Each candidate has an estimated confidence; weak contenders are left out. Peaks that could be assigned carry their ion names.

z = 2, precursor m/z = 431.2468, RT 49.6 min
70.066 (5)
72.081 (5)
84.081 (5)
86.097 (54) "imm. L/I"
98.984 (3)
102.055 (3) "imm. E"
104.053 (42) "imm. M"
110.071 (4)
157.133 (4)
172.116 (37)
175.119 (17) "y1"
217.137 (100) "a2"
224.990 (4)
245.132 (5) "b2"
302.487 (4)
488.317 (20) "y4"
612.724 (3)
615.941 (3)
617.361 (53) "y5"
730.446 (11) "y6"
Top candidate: MIESLLR, 99%
Monoisotopic mass: 860.4790 Da | Share of listed intensity explained: 80% | Backbone bonds with an ion: 4 of 6 | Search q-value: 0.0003 | Residues whose order the peaks leave open: S4-L6

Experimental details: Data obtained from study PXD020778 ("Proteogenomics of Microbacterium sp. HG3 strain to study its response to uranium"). Material from Microbacterium sp. was analysed. Recorded for this sample: strain: HG3. The protein sample was treated with trypsin for digestion. Source instrument: Q Exactive HF.